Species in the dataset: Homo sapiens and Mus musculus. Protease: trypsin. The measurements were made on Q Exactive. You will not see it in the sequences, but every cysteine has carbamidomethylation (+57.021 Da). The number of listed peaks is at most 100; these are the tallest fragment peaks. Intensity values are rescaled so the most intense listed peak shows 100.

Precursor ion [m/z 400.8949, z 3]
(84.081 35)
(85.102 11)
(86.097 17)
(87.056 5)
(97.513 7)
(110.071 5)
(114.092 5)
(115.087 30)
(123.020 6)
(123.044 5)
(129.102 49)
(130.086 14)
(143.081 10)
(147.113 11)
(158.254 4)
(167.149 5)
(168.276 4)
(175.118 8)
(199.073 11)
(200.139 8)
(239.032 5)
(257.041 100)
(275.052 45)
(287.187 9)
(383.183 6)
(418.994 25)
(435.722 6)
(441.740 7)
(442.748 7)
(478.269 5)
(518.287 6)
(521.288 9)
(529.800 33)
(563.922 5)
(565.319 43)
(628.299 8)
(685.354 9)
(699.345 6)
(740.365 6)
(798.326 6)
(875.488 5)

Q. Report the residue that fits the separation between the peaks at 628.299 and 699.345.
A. Delta = 71.046; match: alanine (A) (residue mass 71.037).

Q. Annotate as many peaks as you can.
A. 84.081 = imm(K-NH3), 86.097 = imm(L/I), 87.056 = imm(N), 115.087 = a2, 129.102 = y1-H2O, 130.086 = y1-NH3, 143.081 = b2, 147.113 = y1, 287.187 = y5^2, 521.288 = y9-NH3^2, 529.800 = y9^2, 565.319 = y10^2, 628.299 = b6, 699.345 = b7

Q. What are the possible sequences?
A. AAAREEAKNIK - very strong, 99%

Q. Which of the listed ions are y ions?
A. y1, y5, y9 and y10.

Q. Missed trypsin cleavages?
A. Missed after R4 and K8; count 2.

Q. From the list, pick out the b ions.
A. b2, b6 and b7.